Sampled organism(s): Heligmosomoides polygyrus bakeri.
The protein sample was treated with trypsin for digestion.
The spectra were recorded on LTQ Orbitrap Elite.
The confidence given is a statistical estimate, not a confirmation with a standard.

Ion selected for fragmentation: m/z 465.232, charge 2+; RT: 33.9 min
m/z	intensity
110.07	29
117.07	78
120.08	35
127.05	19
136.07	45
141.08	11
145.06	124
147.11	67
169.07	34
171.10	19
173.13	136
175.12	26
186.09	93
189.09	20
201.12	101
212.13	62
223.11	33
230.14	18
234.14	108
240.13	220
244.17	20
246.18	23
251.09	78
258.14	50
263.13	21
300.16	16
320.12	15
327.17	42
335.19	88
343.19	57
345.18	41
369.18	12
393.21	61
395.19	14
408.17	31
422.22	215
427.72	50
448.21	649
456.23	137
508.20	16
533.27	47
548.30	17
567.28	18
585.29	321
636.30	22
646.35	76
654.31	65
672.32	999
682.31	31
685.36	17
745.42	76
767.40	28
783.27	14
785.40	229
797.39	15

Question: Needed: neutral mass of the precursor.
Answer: The m/z less the proton mass (1.00728), all multiplied by 2, is 928.449 Da.

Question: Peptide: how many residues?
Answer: Peptide length = 9 residues.

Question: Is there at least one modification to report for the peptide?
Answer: Modifications to report: none.

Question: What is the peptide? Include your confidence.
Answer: GSLSYSTSK - 0.99

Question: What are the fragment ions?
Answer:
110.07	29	?
117.07	78	a2
120.08	35	?
127.05	19	?
136.07	45	imm Y
141.08	11	?
145.06	124	b2
147.11	67	y1
169.07	34	?
171.10	19	?
173.13	136	internal SL-CO
175.12	26	?
186.09	93	?
189.09	20	internal ST
201.12	101	internal SL
212.13	62	?
223.11	33	?
230.14	18	?
234.14	108	y2
240.13	220	b3-H2O
244.17	20	?
246.18	23	?
251.09	78	?
258.14	50	?
263.13	21	?
300.16	16	?
320.12	15	?
327.17	42	b4-H2O
335.19	88	y3
343.19	57	?
345.18	41	b4
369.18	12	?
393.21	61	y7²⁺
395.19	14	?
408.17	31	?
422.22	215	y4
427.72	50	y8-H2O²⁺
448.21	649	?
456.23	137	parent-H2O²⁺
508.20	16	?
533.27	47	?
548.30	17	?
567.28	18	y5-H2O
585.29	321	y5
636.30	22	?
646.35	76	?
654.31	65	y6-H2O
672.32	999	y6
682.31	31	?
685.36	17	?
745.42	76	?
767.40	28	y7-H2O
783.27	14	?
785.40	229	y7
797.39	15	?